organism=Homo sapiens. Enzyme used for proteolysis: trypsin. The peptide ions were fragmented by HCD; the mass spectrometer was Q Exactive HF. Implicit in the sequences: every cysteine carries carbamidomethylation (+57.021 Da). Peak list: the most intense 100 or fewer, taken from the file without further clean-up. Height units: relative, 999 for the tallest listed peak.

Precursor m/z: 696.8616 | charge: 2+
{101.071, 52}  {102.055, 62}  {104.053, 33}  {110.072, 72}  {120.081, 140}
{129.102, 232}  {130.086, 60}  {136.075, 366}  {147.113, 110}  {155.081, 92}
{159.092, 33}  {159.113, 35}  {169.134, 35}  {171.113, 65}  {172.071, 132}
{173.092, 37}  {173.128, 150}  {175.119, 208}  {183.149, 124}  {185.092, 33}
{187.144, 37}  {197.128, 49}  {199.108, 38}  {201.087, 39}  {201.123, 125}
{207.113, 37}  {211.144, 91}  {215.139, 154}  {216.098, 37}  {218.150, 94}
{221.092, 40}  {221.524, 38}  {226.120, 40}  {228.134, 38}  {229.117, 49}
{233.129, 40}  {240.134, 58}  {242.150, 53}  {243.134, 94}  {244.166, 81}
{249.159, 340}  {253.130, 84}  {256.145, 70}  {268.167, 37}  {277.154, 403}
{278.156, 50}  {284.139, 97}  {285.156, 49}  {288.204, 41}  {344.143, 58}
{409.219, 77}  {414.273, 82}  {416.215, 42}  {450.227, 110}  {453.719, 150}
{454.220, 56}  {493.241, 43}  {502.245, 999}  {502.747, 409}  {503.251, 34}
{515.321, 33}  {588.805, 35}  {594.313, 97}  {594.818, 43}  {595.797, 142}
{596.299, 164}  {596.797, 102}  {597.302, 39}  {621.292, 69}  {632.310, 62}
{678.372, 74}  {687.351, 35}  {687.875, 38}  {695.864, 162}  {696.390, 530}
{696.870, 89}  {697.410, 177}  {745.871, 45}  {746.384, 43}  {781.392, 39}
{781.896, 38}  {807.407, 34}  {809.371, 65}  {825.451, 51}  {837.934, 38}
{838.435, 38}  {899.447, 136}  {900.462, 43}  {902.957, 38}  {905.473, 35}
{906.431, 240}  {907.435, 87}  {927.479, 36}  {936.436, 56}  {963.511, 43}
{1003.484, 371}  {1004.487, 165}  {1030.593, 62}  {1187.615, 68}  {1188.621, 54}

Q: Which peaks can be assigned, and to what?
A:
mz,ion
502.25,y9++
502.75,y9++ isotope
277.15,b2
1003.48,y9
136.08,imm. Y
249.16,a2
906.43,y8
175.12,y1
1004.49,y9 isotope
453.72,y8++
120.08,imm. F
183.15,internal-LP-CO
211.14,internal-LP
907.44,y8 isotope
409.22,y3
621.29,y5
171.11,internal-TP-CO
809.37,y7
454.22,y8++ isotope
278.16,b2 isotope
493.24,y9-H2O++
199.11,internal-TP
503.25,y9++ 2nd isotope
185.09,internal-PS

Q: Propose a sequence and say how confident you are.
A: LYLPPSTPDFSR (prob. 99%)

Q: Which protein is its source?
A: DNA ligase 3 (LIG3, P49916), residues 943 to 954.

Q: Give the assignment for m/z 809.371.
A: The peak at m/z 809.371 is the ion y7, which here means the last 7 residues (STPDFSR), charge 1+.

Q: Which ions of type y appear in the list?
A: y1, y3, y5, y7, y8 and y9.